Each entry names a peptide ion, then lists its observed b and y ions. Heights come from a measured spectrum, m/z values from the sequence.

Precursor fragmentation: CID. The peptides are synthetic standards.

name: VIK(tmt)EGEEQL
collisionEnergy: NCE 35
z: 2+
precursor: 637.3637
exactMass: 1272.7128
mzs: [213.160, 260.160, 389.203, 443.266, 507.787, 518.246, 531.287, 570.418, 571.816, 575.267, 587.829, 699.460, 704.310, 756.482, 885.524, 1014.567, 1061.568]
intensities: [10, 70, 40, 30, 140, 70, 220, 380, 999, 80, 110, 120, 170, 40, 240, 250, 120]
assignment: ["b2", "y2", "y3", "b6++", "b7++", "y4", "y7++", "b3", "b8++", "y5", "y8++", "b4", "y6", "b5", "b6", "b7", "y7"]

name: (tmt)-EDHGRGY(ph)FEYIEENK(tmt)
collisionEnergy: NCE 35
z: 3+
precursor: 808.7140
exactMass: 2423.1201
mzs: [359.213, 376.276, 412.714, 441.225, 474.240, 490.319, 562.740, 577.301, 611.299, 619.361, 636.274, 700.795, 748.404, 772.350, 782.327, 800.860, 824.421, 838.869, 861.488, 878.911, 881.443, 903.390, 907.422, 967.912, 975.951, 1024.551, 1033.465, 1124.472, 1153.594, 1300.662, 1600.713]
intensities: [80, 110, 40, 30, 609, 170, 40, 10, 30, 260, 40, 230, 380, 30, 959, 10, 80, 260, 150, 50, 10, 290, 80, 260, 999, 220, 90, 50, 40, 10, 30]
assignment: ["b1", "y1", "b5++", "b6++", "b2", "y2", "b7++", "y7++", "b3", "y3", "b8++", "b9++", "y4", "y9++", "b10++", "y10++", "b5", "b11++", "y5", "y11++", "b6", "b12++", "y12++", "b13++", "y13++", "y6", "y14++", "b7", "y7", "y8", "y10"]

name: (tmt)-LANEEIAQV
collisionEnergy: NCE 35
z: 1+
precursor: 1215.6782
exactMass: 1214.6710
mzs: [343.254, 414.291, 528.334, 657.377, 786.419, 873.431, 899.504, 970.541, 1098.599]
intensities: [10, 40, 70, 200, 729, 40, 869, 809, 999]
assignment: ["b1", "b2", "b3", "b4", "b5", "y8", "b6", "b7", "b8"]

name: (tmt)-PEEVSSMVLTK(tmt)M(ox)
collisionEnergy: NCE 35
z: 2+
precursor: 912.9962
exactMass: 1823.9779
mzs: [456.266, 585.308, 624.359, 684.377, 685.367, 737.443, 771.409, 830.473, 836.511, 858.441, 989.481, 1054.584, 1088.550, 1141.616, 1201.634, 1240.684, 1302.681, 1369.727]
intensities: [222, 333, 111, 278, 55, 111, 111, 999, 166, 278, 166, 111, 278, 166, 222, 111, 111, 55]
assignment: ["b2", "b3", "y3", "b4", "y10++", "y4", "b5", "b11++", "y5", "b6", "b7", "y7", "b8", "y8", "b9", "y9", "b10", "y10"]

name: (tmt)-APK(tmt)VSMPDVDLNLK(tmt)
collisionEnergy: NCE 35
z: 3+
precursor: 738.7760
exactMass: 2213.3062
mzs: [301.207, 376.276, 378.263, 427.797, 471.313, 489.360, 523.308, 536.833, 571.835, 585.359, 603.403, 637.355, 642.873, 680.871, 692.407, 716.487, 730.405, 749.921, 755.518, 806.463, 831.514, 854.586, 863.484, 909.034, 920.026, 930.582, 941.618, 957.560, 1045.609, 1072.659, 1142.662, 1273.702, 1284.739, 1360.734]
intensities: [90, 160, 30, 80, 220, 110, 60, 360, 60, 30, 180, 20, 999, 10, 170, 480, 30, 559, 20, 190, 180, 20, 140, 20, 110, 280, 30, 509, 40, 70, 240, 30, 20, 30]
assignment: ["b1", "y1", "b3++", "b4++", "b5++", "y2", "y7++", "b6++", "y8++", "b7++", "y3", "y9++", "b8++", "y10++", "b9++", "y4", "y11++", "b10++", "b3", "b11++", "y5", "b4", "b12++", "y12++", "b13++", "y6", "b5", "y13++", "y7", "b6", "y8", "y9", "b8", "y10"]

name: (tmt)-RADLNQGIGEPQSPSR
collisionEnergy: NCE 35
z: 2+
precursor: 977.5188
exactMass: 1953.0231
mzs: [359.204, 386.271, 429.209, 446.236, 457.308, 572.335, 574.294, 635.313, 642.349, 671.347, 685.419, 749.368, 754.905, 784.887, 798.421, 799.462, 800.390, 846.947, 857.411, 890.463, 927.521, 970.495, 984.542, 1027.517, 1097.626, 1154.648, 1155.575, 1269.618, 1283.691, 1382.702, 1497.729, 1508.802, 1568.766, 1595.834, 1779.919]
intensities: [30, 110, 30, 40, 30, 579, 20, 10, 30, 999, 50, 10, 50, 20, 60, 100, 30, 20, 70, 130, 130, 30, 30, 110, 80, 100, 90, 60, 929, 879, 80, 90, 140, 50, 100]
assignment: ["y3", "b1", "y8++", "y4", "b2", "b3", "y5", "y12++", "b10++", "y6", "b4", "y14++", "b12++", "y15++", "b13++", "b5", "y7", "b14++", "y8", "b15++", "b6", "y9", "b7", "y10", "b8", "b9", "y11", "y12", "b10", "y13", "y14", "b12", "y15", "b13", "b15"]

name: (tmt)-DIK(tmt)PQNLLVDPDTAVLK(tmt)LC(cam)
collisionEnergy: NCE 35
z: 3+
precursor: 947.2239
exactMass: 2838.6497
mzs: [345.197, 408.273, 458.281, 520.829, 577.850, 623.357, 634.392, 649.390, 690.934, 740.469, 762.474, 797.982, 815.539, 846.508, 861.543, 904.022, 932.580, 954.546, 990.064, 1033.628, 1039.599, 1040.651, 1096.141, 1148.655, 1154.693, 1191.695, 1245.707, 1248.237, 1267.777, 1360.734, 1380.861, 1459.803, 1479.930, 1572.887, 1594.957]
intensities: [20, 20, 10, 20, 190, 20, 240, 70, 350, 220, 120, 999, 70, 20, 70, 110, 40, 50, 60, 90, 80, 30, 40, 20, 10, 10, 509, 100, 20, 160, 20, 70, 30, 20, 40]
assignment: ["b1", "b3++", "b2", "b5++", "b6++", "y9++", "b7++", "y3", "b8++", "b9++", "y4", "b10++", "b3", "b11++", "y5", "b12++", "y6", "b13++", "b14++", "y7", "b15++", "b5", "b16++", "y8", "b6", "y17++", "y9", "y18++", "b7", "y10", "b8", "y11", "b9", "y12", "b10"]

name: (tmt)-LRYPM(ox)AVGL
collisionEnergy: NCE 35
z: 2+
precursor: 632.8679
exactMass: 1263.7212
mzs: [288.192, 343.254, 453.757, 489.276, 499.355, 506.264, 538.810, 567.321, 603.317, 662.419, 766.380, 906.507, 922.482, 977.544, 1076.612, 1133.634]
intensities: [20, 30, 70, 270, 80, 10, 999, 519, 110, 70, 30, 20, 30, 50, 30, 10]
assignment: ["y3", "b1", "b5++", "b6++", "b2", "y5", "b7++", "b8++", "y6", "b3", "y7", "b5", "y8", "b6", "b7", "b8"]

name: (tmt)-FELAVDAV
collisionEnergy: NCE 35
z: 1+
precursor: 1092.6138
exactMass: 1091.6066
mzs: [377.239, 506.281, 619.365, 690.402, 789.471, 904.498, 975.535]
intensities: [30, 140, 180, 360, 390, 999, 440]
assignment: ["b1", "b2", "b3", "b4", "b5", "b6", "b7"]